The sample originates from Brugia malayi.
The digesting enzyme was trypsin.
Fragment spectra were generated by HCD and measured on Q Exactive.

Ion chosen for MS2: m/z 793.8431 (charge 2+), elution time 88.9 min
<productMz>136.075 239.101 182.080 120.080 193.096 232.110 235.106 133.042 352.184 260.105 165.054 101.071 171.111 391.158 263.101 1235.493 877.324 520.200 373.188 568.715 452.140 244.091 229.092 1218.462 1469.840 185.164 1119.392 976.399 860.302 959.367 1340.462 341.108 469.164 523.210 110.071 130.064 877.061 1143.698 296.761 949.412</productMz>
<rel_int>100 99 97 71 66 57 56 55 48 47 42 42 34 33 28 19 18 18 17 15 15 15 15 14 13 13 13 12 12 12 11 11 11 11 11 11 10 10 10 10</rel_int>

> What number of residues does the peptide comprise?
The peptide has 13 residues.

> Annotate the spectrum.
m/z 182.080: y1
m/z 239.101: y2
m/z 352.184: y3
m/z 263.101: b2
m/z 391.158: b3
m/z 520.200: b4
m/z 877.324: b7
m/z 976.399: b8
m/z 1235.493: b10
m/z 860.302: b7-NH3
m/z 959.367: b8-NH3
m/z 1119.392: b9-NH3
m/z 1218.462: b10-NH3
m/z 235.106: a2
m/z 171.111: internal IG
m/z 229.092: internal NN
m/z 232.110: internal VC(+57.02)-CO
m/z 244.091: internal EN
m/z 260.105: internal VC(+57.02)
m/z 373.188: internal C(+57.02)VI
m/z 101.071: imm. Q
m/z 120.080: imm. F
m/z 133.042: imm. C(cam)
m/z 136.075: imm. Y

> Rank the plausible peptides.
{"DFQENNEVC(+57.02)VIGY": "99%"}

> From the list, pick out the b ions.
b2, b3, b4, b7, b8 and b10.

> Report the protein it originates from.
Protein disulfide-isomerase (pdi, A0A1S0S010), residues 150 to 162.